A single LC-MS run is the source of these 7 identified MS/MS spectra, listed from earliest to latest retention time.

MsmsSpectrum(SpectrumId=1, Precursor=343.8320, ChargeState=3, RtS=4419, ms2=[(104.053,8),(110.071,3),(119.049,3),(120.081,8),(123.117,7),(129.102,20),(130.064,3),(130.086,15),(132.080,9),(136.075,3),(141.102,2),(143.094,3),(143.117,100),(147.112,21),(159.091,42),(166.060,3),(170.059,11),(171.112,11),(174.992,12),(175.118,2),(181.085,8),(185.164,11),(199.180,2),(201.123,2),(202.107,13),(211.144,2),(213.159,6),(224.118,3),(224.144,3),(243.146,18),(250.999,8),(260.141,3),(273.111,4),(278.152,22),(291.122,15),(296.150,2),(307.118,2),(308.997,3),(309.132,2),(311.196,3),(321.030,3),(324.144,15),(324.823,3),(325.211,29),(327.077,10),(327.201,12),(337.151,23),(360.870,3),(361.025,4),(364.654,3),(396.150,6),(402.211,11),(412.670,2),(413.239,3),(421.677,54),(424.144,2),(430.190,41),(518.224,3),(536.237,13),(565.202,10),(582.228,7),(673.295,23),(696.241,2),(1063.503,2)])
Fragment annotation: y1 +K = 147.112, y2 +M = 278.152, y4 +EE = 536.237, y5 +H = 673.295, y5²⁺ = 337.151, y6²⁺ +W = 430.190, y7³⁺ +L = 324.823, b2 +GL = 171.112, y1-H2O = 129.102, y1-NH3 = 130.086, y2-H2O = 260.141, y4-H2O = 518.224, y6-NH3²⁺ = 421.677, a2 = 143.117, internal-WH-CO = 296.150, internal-WH = 324.144, internal-HEE = 396.150, internal-WHEE = 582.228, Imm-M = 104.053, Imm-H = 110.071, Imm-W = 159.091
Best hit: GLWHEEMK
Confidence: 0.99

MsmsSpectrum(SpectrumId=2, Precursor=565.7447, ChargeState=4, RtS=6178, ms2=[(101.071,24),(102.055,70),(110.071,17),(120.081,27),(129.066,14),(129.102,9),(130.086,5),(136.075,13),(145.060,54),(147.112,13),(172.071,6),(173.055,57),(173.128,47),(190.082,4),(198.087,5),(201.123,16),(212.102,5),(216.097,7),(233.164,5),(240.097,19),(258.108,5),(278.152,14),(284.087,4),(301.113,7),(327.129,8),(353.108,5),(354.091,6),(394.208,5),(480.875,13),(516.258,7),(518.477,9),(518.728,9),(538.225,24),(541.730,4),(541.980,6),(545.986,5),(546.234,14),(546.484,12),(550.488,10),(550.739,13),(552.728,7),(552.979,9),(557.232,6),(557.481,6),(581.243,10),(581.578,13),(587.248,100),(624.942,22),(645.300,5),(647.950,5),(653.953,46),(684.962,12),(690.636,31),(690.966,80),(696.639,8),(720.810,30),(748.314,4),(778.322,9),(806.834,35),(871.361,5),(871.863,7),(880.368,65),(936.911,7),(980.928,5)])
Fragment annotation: y1 +K = 147.112, y2 +M = 278.152, y4 +TH = 516.258, y5 +E = 645.300, y11²⁺ = 720.810, y11³⁺ = 480.875, y12²⁺ +D = 778.322, y13²⁺ +G = 806.834, y13³⁺ = 538.225, y14²⁺ +F = 880.368, y14³⁺ = 587.248, y15²⁺ +I = 936.911, y15³⁺ = 624.942, y16³⁺ +S = 653.953, y17³⁺ +Q = 696.639, b1 +(+43.01)-E = 173.055, b2 +Q = 301.113, y1-H2O = 129.102, y1-NH3 = 130.086, y14-H2O²⁺ = 871.361, y14-NH3²⁺ = 871.863, b2-NH3 = 284.087, a1 = 145.060, internal-SI-CO = 173.128, internal-QS-H2O = 198.087, internal-SI = 201.123, internal-QS = 216.097, Imm-Q = 101.071, Imm-E = 102.055, Imm-H = 110.071, Imm-F = 120.081
Best hit: (+43.01)-EQSIFGDHRDEEEETHMK
Confidence: 0.99

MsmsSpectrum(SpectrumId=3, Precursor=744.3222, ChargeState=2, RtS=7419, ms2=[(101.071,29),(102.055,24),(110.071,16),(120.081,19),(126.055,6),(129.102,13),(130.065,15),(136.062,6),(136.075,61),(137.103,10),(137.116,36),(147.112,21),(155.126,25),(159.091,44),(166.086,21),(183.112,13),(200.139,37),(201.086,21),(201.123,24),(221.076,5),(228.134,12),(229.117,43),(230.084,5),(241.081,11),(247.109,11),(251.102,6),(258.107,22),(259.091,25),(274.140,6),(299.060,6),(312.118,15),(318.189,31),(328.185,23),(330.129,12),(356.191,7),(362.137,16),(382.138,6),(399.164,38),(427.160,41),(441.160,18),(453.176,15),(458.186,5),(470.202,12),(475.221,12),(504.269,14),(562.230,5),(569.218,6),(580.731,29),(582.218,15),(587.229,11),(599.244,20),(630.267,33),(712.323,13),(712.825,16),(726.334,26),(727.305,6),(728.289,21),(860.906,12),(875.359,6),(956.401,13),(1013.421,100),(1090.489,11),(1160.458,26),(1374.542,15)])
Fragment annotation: y1 +K = 147.112, y8 = 956.401, y9 +G = 1013.421, y10 +M(+15.99) = 1160.458, y10²⁺ = 580.731, y11²⁺ +V = 630.267, y12 +D = 1374.542, b2 +ID = 229.117, b3 +V = 328.185, b4 +M(+15.99) = 475.221, y1-H2O = 129.102, a2 = 201.123, precursor-CH4SO²⁺ = 712.323, internal-DVM(+15.99) = 362.137, Imm-E = 102.055, Imm-F = 120.081, precursor-CH4SO²⁺ isotope = 712.825
Best hit: IDVM(+15.99)GGSEEEFMK
Confidence: 0.99

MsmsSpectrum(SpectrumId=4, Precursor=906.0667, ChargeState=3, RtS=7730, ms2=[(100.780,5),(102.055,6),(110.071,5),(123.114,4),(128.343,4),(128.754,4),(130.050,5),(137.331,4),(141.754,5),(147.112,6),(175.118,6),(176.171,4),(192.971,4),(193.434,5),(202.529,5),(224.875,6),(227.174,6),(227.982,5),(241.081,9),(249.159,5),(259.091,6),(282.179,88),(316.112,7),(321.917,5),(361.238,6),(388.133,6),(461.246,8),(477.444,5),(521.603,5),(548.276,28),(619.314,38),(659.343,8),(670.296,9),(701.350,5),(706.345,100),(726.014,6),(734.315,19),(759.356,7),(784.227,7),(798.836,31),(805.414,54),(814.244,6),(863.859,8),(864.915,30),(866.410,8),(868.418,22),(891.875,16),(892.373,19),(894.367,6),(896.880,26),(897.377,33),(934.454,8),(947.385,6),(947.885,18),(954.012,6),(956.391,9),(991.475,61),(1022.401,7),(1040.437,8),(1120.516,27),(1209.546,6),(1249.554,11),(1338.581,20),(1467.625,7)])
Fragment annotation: y1 +R = 175.118, y4 +TNA = 461.246, y5 +S = 548.276, y6 +A = 619.314, y7 +S = 706.345, y8 +V = 805.414, y9 +E = 934.454, y10 +G = 991.475, y11 +E = 1120.516, y12 +E = 1249.554, b2 +LL = 227.174, b7 = 868.418, b10 +PDE = 1209.546, b11 +E = 1338.581, b12 +E = 1467.625, b12²⁺ = 734.315, b13²⁺ +E = 798.836, b15²⁺ +EG = 891.875, b16²⁺ +E = 956.391, b16-H2O²⁺ = 947.385, b18-H2O²⁺ = 1040.437, internal-EE-H2O = 241.081, internal-EE = 259.091, internal-EEG = 316.112, internal-EEE = 388.133, Imm-E = 102.055, Imm-H = 110.071, b15²⁺ isotope = 892.373
Best hit: LLM(+15.99)EHLDPDEEEEEGEVSASTNAR
Confidence: 0.99

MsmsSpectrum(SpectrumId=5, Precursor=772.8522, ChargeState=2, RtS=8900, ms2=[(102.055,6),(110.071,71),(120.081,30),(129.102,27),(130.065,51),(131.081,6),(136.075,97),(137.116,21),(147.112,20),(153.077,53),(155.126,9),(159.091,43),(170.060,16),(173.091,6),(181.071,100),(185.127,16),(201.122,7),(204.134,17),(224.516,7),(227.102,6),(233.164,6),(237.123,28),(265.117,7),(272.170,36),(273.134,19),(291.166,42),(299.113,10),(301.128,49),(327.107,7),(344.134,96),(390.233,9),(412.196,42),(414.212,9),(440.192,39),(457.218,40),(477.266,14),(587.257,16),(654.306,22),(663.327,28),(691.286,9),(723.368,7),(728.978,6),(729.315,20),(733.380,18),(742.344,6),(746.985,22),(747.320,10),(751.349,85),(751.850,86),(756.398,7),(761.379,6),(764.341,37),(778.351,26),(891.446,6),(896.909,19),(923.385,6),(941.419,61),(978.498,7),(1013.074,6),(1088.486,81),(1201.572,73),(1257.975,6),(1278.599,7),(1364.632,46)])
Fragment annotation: y1 +K = 147.112, y2 +G = 204.134, y3 +S = 291.166, y4 +V = 390.233, y5 +S = 477.266, y7 +GE = 663.327, y8 +D = 778.351, y9 +Y = 941.419, y10 +F = 1088.486, y11 +L = 1201.572, y12 +Y = 1364.632, b1 +(+43.01)-H = 181.071, b2 +Y = 344.134, b3 +L = 457.218, y1-H2O = 129.102, a1 = 153.077, precursor-NH3²⁺ = 764.341, Imm-E = 102.055, Imm-H = 110.071, Imm-F = 120.081, Imm-Y = 136.075
Best hit: (+43.01)-HYLFYDGESVSGK
Confidence: 0.99

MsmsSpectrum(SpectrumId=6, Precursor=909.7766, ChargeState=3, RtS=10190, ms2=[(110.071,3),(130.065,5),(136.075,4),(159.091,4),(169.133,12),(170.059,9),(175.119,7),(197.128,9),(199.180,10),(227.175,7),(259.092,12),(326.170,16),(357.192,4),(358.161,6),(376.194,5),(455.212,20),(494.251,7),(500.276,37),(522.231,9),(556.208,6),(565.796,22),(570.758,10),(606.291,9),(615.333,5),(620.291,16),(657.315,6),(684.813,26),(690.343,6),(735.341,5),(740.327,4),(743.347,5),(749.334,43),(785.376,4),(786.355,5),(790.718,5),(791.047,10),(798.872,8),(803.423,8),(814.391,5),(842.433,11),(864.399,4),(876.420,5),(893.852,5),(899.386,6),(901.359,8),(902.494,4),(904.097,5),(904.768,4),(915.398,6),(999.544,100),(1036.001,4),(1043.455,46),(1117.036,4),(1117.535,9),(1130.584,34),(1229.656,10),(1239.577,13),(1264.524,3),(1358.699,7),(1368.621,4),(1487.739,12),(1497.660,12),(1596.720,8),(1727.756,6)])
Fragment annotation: y1 +R = 175.119, y5 = 690.343, y6 +L = 803.423, y7 +V = 902.494, y8 +P = 999.544, y8²⁺ = 500.276, y9 +M = 1130.584, y9²⁺ = 565.796, y10 +V = 1229.656, y10²⁺ = 615.333, y11 +E = 1358.699, y12 +E = 1487.739, y14²⁺ +PV = 842.433, y18²⁺ = 1117.036, y19³⁺ +H = 790.718, y20³⁺ +A = 814.391, y21³⁺ +W = 876.420, b3 +VWA = 357.192, b4 +H = 494.251, b5 +Y = 657.315, b6 +E = 786.355, b7 +E = 915.398, b8 +Q = 1043.455, b8²⁺ = 522.231, b9²⁺ +P = 570.758, b10 +V = 1239.577, b10²⁺ = 620.291, b11 +E = 1368.621, b11²⁺ = 684.813, b12 +E = 1497.660, b12²⁺ = 749.334, b13 +V = 1596.720, b13²⁺ = 798.872, b14 +M = 1727.756, b12-H2O²⁺ = 740.327, internal-PV-CO = 169.133, internal-PV = 197.128, internal-EE = 259.092, internal-PVE = 326.170, internal-VEE = 358.161, internal-PVEE = 455.212, Imm-H = 110.071, Imm-Y = 136.075, Imm-W = 159.091, y19³⁺ isotope = 791.047, y18²⁺ isotope = 1117.535
Best hit: VWAHYEEQPVEEVMPVLEEKER at M+1
Confidence: 0.90

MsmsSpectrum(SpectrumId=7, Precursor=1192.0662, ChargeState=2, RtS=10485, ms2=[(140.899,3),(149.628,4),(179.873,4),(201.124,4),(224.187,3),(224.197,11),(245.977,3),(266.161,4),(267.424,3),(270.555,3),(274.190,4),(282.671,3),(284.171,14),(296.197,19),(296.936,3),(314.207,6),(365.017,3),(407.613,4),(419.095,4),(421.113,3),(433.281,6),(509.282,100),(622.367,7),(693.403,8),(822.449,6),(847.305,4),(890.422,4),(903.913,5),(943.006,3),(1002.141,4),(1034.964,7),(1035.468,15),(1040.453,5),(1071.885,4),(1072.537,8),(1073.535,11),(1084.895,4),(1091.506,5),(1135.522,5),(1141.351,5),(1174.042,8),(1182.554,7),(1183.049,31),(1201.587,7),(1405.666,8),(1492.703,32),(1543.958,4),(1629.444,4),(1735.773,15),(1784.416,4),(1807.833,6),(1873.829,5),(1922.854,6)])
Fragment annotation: y2 +HK = 284.171, y4 +PQ = 509.282, y5 +L = 622.367, y6 +A = 693.403, y7 +E = 822.449, y9 +SY = 1072.537, y10 +E = 1201.587, y12 +GF = 1405.666, y13 +S = 1492.703, y15 +NE = 1735.773, y16²⁺ +A = 903.913, y18²⁺ +FD = 1034.964, y19²⁺ +I = 1091.506, b2 +LS = 201.124, b3 +I = 314.207, b8 = 890.422, b17 = 1873.829, y2-H2O = 266.161, b3-H2O = 296.197, precursor-H2O²⁺ = 1182.554, precursor-NH3²⁺ = 1183.049, y18²⁺ isotope = 1035.468, y9 isotope = 1073.535
Best hit: LSIFDANESGFESYEALPQHK at M+1
Confidence: 0.90

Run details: The sample was obtained from Homo sapiens. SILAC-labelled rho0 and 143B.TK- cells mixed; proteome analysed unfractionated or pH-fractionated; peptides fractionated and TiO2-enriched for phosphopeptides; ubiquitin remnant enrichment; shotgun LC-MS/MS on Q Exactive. Recorded for this sample: material: cells; strain: 143B.TK- and its rho0 derivative (mixed); method: SILAC labelling, Q Exactive; silac mix: rho0 cells versus parental 143B.TK- cells; fraction: pH 4. Digestion enzyme: trypsin. How were the ions fragmented? By HCD.